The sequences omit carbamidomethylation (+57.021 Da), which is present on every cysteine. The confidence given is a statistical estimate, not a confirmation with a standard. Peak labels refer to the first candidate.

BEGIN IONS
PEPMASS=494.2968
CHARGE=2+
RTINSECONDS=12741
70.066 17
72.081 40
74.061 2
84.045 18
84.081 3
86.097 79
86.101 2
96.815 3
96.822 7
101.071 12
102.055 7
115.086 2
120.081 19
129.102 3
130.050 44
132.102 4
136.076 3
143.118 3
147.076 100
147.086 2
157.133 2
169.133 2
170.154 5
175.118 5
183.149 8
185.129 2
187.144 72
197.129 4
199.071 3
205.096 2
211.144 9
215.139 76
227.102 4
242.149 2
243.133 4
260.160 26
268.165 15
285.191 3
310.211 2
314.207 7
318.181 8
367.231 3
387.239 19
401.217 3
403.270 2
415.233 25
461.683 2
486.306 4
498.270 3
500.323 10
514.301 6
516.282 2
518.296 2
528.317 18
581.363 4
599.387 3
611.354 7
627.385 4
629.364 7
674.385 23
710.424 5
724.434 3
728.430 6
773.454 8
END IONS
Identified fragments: y1 = 147.076, y2 = 260.160, y6 = 674.385, y7 = 773.454, b2 = 215.139, b3 = 314.207, b6 = 581.363, b7 = 728.430, y1-17 = 130.050, y2-18 = 242.149, y2-17 = 243.133, b2-18 = 197.129, b7-18 = 710.424, a1 = 74.061, a2 = 187.144, int PL-28 = 183.149, int GF = 205.096, int PL = 211.144, int PLG = 268.165, int IVP = 310.211, int LGF = 318.181, int VPLG = 367.231, int PLGF = 415.233, int PLGFL = 528.317, imm P = 70.066, imm V = 72.081, imm Q-17 = 84.045, imm L/I = 86.097, imm Q = 101.071, imm F = 120.081
Call: TIVPLGFLQ - 0.98
Modified residues: none
Chemical formula: C48H78N10O12
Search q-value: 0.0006
Peptide ends: one end was not made by the enzyme
Order taken from the database: T1-I2, P4-G6

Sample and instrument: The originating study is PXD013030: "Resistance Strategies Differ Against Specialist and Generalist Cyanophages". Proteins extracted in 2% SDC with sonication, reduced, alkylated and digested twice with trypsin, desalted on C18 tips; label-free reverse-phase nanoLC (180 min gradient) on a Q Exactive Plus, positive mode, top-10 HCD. Experimental condition: organism: Synechococcus; treatment: uninfected. The digest was prepared with trypsin. Fragmentation was done with HCD.